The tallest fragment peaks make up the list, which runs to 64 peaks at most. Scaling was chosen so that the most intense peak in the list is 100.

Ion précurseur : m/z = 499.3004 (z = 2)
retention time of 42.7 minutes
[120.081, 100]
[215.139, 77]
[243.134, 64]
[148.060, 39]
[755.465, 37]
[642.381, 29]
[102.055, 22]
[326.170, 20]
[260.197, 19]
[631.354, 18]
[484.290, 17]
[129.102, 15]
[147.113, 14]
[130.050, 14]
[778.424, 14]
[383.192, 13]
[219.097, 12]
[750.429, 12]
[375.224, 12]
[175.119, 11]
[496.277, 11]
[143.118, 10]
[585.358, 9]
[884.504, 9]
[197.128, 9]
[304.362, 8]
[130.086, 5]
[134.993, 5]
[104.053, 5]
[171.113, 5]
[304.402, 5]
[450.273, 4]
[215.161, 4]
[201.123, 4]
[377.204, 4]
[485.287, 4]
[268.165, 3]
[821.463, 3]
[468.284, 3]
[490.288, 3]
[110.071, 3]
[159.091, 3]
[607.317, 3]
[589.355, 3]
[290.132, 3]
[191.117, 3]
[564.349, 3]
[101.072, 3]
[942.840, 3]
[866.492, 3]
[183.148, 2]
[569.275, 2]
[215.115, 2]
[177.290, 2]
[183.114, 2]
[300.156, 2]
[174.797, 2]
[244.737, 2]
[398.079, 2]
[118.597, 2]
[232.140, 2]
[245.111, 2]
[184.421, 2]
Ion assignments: 102.055 -> imm. E, 129.102 -> y1-H2O+, 130.086 -> y1-NH3+, 147.113 -> y1+, 215.139 -> a2+, 243.134 -> b2+, 260.197 -> y2+, 268.165 -> int LGP, 300.156 -> int ELG, 326.170 -> int PLD, 375.224 -> y3+, 383.192 -> int GPLD, 585.358 -> y5+, 642.381 -> y6+, 755.465 -> y7+, 866.492 -> y8-H2O+, 884.504 -> y8+
Suggested sequence: IELGPLDLK
Confidence: 0.99
PTMs: none; Chemical formula: C46H80N10O14; Calculated mass: 996.5855 Da; Mass error: +0.7 ppm; Share of listed intensity explained: 48%; Bonds covered: 7 of 8; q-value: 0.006; Protein match: proline--tRNA ligase (PCOR1329_LOCUS45645, A0ABN9U7X3); Location: 168-176

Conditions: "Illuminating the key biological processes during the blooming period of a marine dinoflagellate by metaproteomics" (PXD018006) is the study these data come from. Biological source: Prorocentrum donghaiense. Recorded for this sample: material: cells (field phytoplankton); setting: coastal sea, dinoflagellate bloom area; extract: tryptic peptides, high-pH reversed-phase fraction. Protease: trypsin. Spectra from Q Exactive HF, fragmentation method HCD.